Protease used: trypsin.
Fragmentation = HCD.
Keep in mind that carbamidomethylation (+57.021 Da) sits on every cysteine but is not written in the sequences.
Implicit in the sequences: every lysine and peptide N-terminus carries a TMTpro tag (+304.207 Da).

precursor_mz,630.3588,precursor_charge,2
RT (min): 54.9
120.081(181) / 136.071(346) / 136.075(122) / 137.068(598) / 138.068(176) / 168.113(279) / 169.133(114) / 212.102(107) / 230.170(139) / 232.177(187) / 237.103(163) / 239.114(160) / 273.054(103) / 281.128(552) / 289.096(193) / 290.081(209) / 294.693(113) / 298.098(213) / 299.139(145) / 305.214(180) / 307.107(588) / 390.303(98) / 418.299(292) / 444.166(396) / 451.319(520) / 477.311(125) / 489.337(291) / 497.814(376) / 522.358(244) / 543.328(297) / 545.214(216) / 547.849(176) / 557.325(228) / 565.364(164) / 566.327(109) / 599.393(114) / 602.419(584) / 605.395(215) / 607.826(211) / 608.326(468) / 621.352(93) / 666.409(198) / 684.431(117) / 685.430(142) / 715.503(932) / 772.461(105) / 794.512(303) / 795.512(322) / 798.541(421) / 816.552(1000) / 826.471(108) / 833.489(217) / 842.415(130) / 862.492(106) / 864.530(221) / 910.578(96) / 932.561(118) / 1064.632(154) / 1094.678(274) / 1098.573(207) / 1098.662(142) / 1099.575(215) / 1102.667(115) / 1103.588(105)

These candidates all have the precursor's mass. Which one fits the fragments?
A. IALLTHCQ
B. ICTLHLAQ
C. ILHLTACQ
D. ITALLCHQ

Best fit: A

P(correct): 0.99
Ion assignments:
m/z 289.096: y2-H2O
m/z 290.081: y2-NH3
m/z 305.214: cleaved tag
m/z 307.107: y2
m/z 390.303: a1
m/z 418.299: b1
m/z 444.166: y3
m/z 477.311: b6²⁺
m/z 489.337: b2
m/z 545.214: y4
m/z 557.325: b7²⁺
m/z 602.419: b3
m/z 621.352: prec-H2O²⁺
m/z 715.503: b4
m/z 798.541: b5-H2O
m/z 816.552: b5
m/z 842.415: y7